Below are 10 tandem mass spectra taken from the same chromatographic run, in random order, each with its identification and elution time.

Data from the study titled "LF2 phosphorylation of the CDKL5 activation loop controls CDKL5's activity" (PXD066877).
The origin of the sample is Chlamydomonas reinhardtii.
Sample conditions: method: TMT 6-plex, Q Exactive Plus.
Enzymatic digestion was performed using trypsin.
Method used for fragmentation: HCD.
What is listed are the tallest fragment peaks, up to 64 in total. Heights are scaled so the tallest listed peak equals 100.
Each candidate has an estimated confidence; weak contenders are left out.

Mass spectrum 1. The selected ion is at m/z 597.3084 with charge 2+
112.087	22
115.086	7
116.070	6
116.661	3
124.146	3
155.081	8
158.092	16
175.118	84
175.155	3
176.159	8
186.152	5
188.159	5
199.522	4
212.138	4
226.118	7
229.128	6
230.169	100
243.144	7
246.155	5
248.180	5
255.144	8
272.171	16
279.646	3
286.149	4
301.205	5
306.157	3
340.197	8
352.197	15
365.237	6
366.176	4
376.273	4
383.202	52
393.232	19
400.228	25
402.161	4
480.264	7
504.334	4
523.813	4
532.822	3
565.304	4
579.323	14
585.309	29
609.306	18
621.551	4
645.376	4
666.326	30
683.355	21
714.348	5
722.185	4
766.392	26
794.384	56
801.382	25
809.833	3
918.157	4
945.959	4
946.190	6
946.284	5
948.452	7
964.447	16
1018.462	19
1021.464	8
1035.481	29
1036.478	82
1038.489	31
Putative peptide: (tmt)-YSEGQPGAR
Confidence: very strong, 99%
Could also be: none found
Peak identities:
| m/z | ion |
|---|---|
| 230.169 | cleaved tag |
| 175.118 | y1 |
| 794.384 | b5 |
| 383.202 | y4-NH3 |
| 666.326 | b4 |
| 585.309 | y6 |
| 766.392 | a5 |
| 400.228 | y4 |
| 801.382 | y8 |
| 112.087 | immonium R-NH3 |
| 393.232 | b1 |
| 609.306 | b3 |
| 158.092 | y1-NH3 |
| 155.081 | int PG |
| 226.118 | int QP |
| 480.264 | b2 |
| 948.452 | b7 |
| 229.128 | y2-NH3 |
| 365.237 | a1 |
| 714.348 | y7 |
| 246.155 | y2 |
| 286.149 | y3-NH3 |
| 402.161 | int SEGQ |
Eluted at 117.0 min

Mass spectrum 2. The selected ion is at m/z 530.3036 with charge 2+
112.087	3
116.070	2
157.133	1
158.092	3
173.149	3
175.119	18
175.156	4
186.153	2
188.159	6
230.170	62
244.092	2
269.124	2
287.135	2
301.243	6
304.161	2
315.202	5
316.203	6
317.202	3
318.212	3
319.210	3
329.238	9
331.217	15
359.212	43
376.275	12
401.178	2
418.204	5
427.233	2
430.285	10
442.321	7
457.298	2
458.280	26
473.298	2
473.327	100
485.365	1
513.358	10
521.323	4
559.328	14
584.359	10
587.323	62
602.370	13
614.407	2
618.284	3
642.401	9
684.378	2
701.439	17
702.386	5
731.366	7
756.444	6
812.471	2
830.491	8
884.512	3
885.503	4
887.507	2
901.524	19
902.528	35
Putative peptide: (tmt)-VLAENER
Confidence: very strong, 99%
Could also be: none found
Peak identities:
| m/z | ion |
|---|---|
| 230.170 | cleaved tag |
| 175.119 | y1 |
| 513.358 | b3 |
| 642.401 | b4 |
| 329.238 | b1 |
| 442.321 | b2 |
| 731.366 | y6 |
| 756.444 | b5 |
| 301.243 | a1 |
| 418.204 | y3 |
| 158.092 | y1-NH3 |
| 618.284 | y5 |
| 112.087 | immonium R-NH3 |
| 401.178 | y3-NH3 |
| 614.407 | a4 |
| 304.161 | y2 |
| 287.135 | y2-NH3 |
| 485.365 | a3 |
Eluted at 144.5 min

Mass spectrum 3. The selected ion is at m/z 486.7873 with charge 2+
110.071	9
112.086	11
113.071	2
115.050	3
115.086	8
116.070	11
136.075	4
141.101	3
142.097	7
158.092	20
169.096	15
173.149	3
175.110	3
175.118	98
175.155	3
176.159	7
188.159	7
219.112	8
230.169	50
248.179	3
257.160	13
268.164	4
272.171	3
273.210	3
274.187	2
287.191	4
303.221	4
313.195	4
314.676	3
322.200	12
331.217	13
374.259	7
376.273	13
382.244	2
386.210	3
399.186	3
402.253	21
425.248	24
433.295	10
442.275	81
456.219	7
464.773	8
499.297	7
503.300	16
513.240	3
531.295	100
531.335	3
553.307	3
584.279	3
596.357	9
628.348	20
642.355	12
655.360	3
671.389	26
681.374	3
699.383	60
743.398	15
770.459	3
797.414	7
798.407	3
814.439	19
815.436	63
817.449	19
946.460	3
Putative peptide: (tmt)-TAEPAVR
Confidence: very strong, 99%
Could also be: none found
Peak identities:
| m/z | ion |
|---|---|
| 531.295 | b3 |
| 175.118 | y1 |
| 442.275 | y4 |
| 699.383 | b5 |
| 230.169 | cleaved tag |
| 671.389 | a5 |
| 425.248 | y4-NH3 |
| 402.253 | b2 |
| 158.092 | y1-NH3 |
| 628.348 | b4 |
| 503.300 | a3 |
| 169.096 | int PA |
| 331.217 | b1 |
| 257.160 | y2-NH3 |
| 642.355 | y6 |
| 112.086 | immonium R-NH3 |
| 374.259 | a2 |
| 268.164 | int PAV |
| 303.221 | a1 |
| 141.101 | int PA-CO |
| 681.374 | b5-H2O |
| 553.307 | y5-H2O |
| 274.187 | y2 |
Eluted at 111.3 min

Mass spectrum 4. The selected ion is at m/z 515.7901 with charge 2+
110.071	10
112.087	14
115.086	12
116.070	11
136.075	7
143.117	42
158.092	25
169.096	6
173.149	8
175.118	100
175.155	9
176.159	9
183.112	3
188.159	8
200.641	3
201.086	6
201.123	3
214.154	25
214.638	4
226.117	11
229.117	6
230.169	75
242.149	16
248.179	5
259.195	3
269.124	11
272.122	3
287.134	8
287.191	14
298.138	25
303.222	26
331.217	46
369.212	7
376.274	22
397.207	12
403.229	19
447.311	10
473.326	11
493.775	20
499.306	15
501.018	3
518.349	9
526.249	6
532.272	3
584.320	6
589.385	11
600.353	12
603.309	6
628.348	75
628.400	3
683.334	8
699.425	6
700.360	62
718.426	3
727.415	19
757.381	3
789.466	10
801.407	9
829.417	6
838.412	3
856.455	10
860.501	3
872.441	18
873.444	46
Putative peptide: (tmt)-TPAEVER
Confidence: very strong, 99%
Could also be: none found
Peak identities:
| m/z | ion |
|---|---|
| 175.118 | y1 |
| 628.348 | b4 |
| 230.169 | cleaved tag |
| 700.360 | y6 |
| 331.217 | b1 |
| 303.222 | a1 |
| 158.092 | y1-NH3 |
| 298.138 | int PAE |
| 403.229 | y3 |
| 727.415 | b5 |
| 499.306 | b3 |
| 112.087 | immonium R-NH3 |
| 600.353 | a4 |
| 397.207 | int PAEV |
| 856.455 | b6 |
| 287.134 | y2-NH3 |
| 683.334 | y6-NH3 |
| 201.086 | int AE |
| 169.096 | int PA |
| 699.425 | a5 |
| 526.249 | int PAEVE |
| 603.309 | y5 |
| 229.117 | int EV |
| 201.123 | int EV-CO |
| 532.272 | y4 |
Eluted at 123.1 min

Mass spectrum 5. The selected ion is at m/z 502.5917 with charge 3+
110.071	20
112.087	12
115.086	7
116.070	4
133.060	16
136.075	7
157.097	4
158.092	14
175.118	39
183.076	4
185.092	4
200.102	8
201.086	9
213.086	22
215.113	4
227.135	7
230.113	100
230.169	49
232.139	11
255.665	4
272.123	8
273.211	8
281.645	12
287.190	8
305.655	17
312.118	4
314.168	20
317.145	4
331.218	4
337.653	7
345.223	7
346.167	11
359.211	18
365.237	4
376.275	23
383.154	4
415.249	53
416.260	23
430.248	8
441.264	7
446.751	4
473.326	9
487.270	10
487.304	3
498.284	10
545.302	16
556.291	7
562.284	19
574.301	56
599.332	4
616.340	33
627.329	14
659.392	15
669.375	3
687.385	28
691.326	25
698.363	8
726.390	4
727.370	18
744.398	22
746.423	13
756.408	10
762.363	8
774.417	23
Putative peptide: (tmt)-GQM(ox)EAQAEALGR
Confidence: very strong, 99%
Could also be: none found
Peak identities:
| m/z | ion |
|---|---|
| 415.249 | b2 |
| 230.169 | cleaved tag |
| 175.118 | y1 |
| 616.340 | y6 |
| 691.326 | b4 |
| 416.260 | y4 |
| 744.398 | y7 |
| 314.168 | int EAL |
| 562.284 | b3 |
| 727.370 | y7-NH3 |
| 545.302 | y5 |
| 158.092 | y1-NH3 |
| 627.329 | b4-CH4SO |
| 112.087 | immonium R-NH3 |
| 232.139 | y2 |
| 498.284 | b3-CH4SO |
| 762.363 | b5 |
| 272.123 | int AEA |
| 698.363 | b5-CH4SO |
| 287.190 | b1 |
| 345.223 | y3 |
| 726.390 | y7-H2O |
| 215.113 | y2-NH3 |
Eluted at 159.0 min

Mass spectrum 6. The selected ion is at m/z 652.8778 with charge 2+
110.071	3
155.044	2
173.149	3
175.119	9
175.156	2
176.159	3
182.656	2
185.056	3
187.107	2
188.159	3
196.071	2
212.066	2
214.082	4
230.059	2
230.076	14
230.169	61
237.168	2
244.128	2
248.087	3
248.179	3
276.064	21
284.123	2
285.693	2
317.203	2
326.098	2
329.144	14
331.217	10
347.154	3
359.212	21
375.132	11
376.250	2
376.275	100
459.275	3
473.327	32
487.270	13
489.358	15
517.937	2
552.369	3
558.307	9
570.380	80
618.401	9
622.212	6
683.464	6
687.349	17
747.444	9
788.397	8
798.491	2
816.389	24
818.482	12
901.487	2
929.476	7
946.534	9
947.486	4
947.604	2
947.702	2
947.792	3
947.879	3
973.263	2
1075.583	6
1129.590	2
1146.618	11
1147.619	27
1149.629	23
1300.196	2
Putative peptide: (tmt)-EQAEELK(tmt)
Confidence: very strong, 99%
Could also be: none found
Peak identities:
| m/z | ion |
|---|---|
| 376.275 | y1 |
| 230.169 | cleaved tag |
| 816.389 | b5 |
| 359.212 | b1 |
| 687.349 | b4 |
| 489.358 | y2 |
| 329.144 | int QAE |
| 487.270 | b2 |
| 818.482 | y5 |
| 331.217 | a1 |
| 747.444 | y4 |
| 558.307 | b3 |
| 618.401 | y3 |
| 946.534 | y6 |
| 788.397 | a5 |
| 929.476 | b6 |
| 459.275 | a2 |
Eluted at 176.6 min

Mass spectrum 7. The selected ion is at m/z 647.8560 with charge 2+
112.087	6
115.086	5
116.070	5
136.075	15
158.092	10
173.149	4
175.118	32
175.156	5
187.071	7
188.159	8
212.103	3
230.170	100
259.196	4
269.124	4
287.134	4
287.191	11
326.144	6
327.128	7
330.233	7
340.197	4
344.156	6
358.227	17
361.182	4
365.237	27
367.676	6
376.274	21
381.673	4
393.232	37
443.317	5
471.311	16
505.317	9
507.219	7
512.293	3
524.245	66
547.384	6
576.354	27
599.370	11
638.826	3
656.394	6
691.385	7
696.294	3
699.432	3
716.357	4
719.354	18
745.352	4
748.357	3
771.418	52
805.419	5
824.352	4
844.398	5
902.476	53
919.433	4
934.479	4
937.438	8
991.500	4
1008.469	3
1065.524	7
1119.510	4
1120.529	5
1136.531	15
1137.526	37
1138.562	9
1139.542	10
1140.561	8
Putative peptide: (tmt)-YPNDAEK(tmt)
Confidence: very strong, 99%
Could also be: none found
Peak identities:
| m/z | ion |
|---|---|
| 230.170 | cleaved tag |
| 902.476 | y6 |
| 393.232 | b1 |
| 365.237 | a1 |
| 576.354 | y3 |
| 376.274 | y1 |
| 719.354 | b4 |
| 136.075 | immonium Y |
| 505.317 | y2 |
| 691.385 | y4 |
| 327.128 | int PND |
| 805.419 | y5 |
| 919.433 | b6 |
Eluted at 167.6 min

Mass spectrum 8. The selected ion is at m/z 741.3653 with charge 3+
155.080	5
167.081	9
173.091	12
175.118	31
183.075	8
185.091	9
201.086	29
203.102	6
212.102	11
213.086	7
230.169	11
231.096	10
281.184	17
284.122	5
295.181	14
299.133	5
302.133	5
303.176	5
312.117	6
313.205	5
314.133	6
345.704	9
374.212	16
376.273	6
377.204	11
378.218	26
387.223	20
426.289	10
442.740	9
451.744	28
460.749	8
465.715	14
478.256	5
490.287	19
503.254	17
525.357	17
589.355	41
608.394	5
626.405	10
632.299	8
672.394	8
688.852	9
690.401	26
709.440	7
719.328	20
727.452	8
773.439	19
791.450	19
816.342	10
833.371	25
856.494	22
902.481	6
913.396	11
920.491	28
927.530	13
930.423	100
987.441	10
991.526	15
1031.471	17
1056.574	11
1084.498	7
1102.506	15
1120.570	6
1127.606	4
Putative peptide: (tmt)-M(ox)LVTTEAEATPNSEEAQR
Confidence: very strong, 99%
Could also be: none found
Peak identities:
| m/z | ion |
|---|---|
| 930.423 | y8 |
| 589.355 | b3 |
| 175.118 | y1 |
| 201.086 | int EA |
| 920.491 | b6 |
| 690.401 | b4 |
| 833.371 | y7 |
| 856.494 | b6-CH4SO |
| 719.328 | y6 |
| 773.439 | b5-H2O |
| 791.450 | b5 |
| 490.287 | b2 |
| 525.357 | b3-CH4SO |
| 1031.471 | y9 |
| 503.254 | y4 |
| 374.212 | y3 |
| 991.526 | b7 |
| 1102.506 | y10 |
| 465.715 | y8²⁺ |
| 927.530 | b7-CH4SO |
| 173.091 | int AT |
| 212.102 | int PN |
| 913.396 | y8-NH3 |
| 377.204 | b1 |
| 1056.574 | b8-CH4SO |
| 230.169 | cleaved tag |
| 426.289 | b2-CH4SO |
| 816.342 | y7-NH3 |
| 626.405 | b4-CH4SO |
| 231.096 | int TE |
| 185.091 | int TT-H2O |
| 672.394 | b4-H2O |
| 183.075 | int EA-H2O |
| 727.452 | b5-CH4SO |
| 632.299 | y5 |
| 1084.498 | y10-H2O |
| 213.086 | int TE-H2O |
| 1120.570 | b8 |
| 203.102 | int TT |
| 902.481 | b6-H2O |
| 299.133 | int PNS |
| 284.122 | int TEA-H2O |
| 155.080 | int AT-H2O |
| 302.133 | int TEA |
| 303.176 | y2 |
| 1127.606 | b9-CH4SO |
Eluted at 202.0 min

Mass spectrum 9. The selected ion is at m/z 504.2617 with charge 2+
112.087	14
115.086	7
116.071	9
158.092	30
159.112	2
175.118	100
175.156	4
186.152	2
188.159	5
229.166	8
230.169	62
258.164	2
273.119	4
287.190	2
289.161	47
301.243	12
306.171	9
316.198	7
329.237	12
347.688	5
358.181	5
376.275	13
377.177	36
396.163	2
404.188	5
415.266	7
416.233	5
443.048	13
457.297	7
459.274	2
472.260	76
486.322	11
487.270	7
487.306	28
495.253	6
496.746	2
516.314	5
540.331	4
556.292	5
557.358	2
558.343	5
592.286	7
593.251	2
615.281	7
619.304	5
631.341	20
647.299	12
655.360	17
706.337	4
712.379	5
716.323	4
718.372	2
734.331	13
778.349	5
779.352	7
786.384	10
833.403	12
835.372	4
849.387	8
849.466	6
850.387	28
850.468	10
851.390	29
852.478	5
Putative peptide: (tmt)-GEAC(cam)SVR
Confidence: very strong, 99%
Could also be: none found
Peak identities:
| m/z | ion |
|---|---|
| 175.118 | y1 |
| 230.169 | cleaved tag |
| 158.092 | y1-NH3 |
| 112.087 | immonium R-NH3 |
| 734.331 | b5 |
| 833.403 | b6 |
| 647.299 | b4 |
| 487.270 | b3 |
| 592.286 | y5 |
| 495.253 | precursor-H2O²⁺ |
| 416.233 | b2 |
| 619.304 | a4 |
| 706.337 | a5 |
| 716.323 | b5-H2O |
| 459.274 | a3 |
| 287.190 | b1 |
Eluted at 88.8 min

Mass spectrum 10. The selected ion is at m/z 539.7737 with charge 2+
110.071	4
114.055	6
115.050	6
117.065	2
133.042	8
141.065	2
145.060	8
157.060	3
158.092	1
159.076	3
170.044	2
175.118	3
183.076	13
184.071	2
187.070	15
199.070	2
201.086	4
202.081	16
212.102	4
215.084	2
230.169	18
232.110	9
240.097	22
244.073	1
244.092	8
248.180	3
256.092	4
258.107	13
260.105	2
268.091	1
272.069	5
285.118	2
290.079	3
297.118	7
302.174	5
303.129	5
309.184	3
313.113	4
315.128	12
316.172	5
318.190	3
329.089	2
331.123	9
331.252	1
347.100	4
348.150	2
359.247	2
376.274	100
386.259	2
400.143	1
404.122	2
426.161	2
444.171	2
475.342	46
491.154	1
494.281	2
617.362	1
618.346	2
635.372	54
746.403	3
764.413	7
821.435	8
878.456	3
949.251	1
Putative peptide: (ac)-ASGGEC(cam)VK(tmt)
Confidence: very strong, 99%
Could also be: none found
Peak identities:
| m/z | ion |
|---|---|
| 376.274 | y1 |
| 635.372 | y3 |
| 475.342 | y2 |
| 240.097 | b3-H2O |
| 230.169 | cleaved tag |
| 202.081 | int SGG |
| 187.070 | int GE |
| 258.107 | b3 |
| 183.076 | b2-H2O |
| 315.128 | b4 |
| 232.110 | int C(cam)V-CO |
| 331.123 | int SGGE |
| 821.435 | y5 |
| 133.042 | immonium C(cam) |
| 244.092 | int GGE |
| 145.060 | int SG |
| 297.118 | b4-H2O |
| 764.413 | y4 |
| 114.055 | b1 |
| 115.050 | int GG |
| 272.069 | int EC(cam)-H2O |
| 201.086 | b2 |
| 347.100 | int GEC(cam) |
| 746.403 | y4-H2O |
| 290.079 | int EC(cam) |
| 878.456 | y6 |
| 159.076 | int GE-CO |
| 426.161 | b5-H2O |
| 359.247 | y1-NH3 |
| 444.171 | b5 |
| 117.065 | int SG-CO |
| 184.071 | int SGG-H2O |
| 260.105 | int C(cam)V |
| 618.346 | y3-NH3 |
| 329.089 | int GEC(cam)-H2O |
| 404.122 | int GGEC(cam) |
| 617.362 | y3-H2O |
Eluted at 147.3 min